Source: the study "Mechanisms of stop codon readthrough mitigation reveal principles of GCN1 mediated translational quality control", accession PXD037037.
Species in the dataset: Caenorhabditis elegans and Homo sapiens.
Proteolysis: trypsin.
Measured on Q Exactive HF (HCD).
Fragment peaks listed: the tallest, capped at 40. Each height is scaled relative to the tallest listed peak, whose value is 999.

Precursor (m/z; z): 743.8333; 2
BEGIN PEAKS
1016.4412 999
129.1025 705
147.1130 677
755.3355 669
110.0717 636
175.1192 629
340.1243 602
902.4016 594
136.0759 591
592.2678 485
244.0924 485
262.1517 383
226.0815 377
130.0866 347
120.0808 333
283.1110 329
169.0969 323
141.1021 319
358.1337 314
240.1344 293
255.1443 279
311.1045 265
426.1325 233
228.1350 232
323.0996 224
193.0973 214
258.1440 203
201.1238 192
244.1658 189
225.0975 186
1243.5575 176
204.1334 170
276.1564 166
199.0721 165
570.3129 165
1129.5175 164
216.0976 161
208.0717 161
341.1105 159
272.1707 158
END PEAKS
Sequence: ENNLNFYSNESR
Posterior probability: 0.99
Molecular formula: C62H91N19O24
Precursor mass error: +2.4 ppm
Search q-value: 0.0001
Protein's organism: Caenorhabditis elegans
Measured neutral mass: 1485.652 Da
Stretches of unproven order: E1-N2, S8-E10
Annotated peaks: y8 1016.4412; y6 755.3355; y1 175.1192; b3-H2O 340.1243; y7 902.4016; imm. Y 136.0759; y5 592.2678; b2 244.0924; y2 262.1517; b2-H2O 226.0815; imm. F 120.0808; b3 358.1337; internal NL 228.1350; y10 1243.5575; y9 1129.5175; a2 216.0976; b3-NH3 341.1105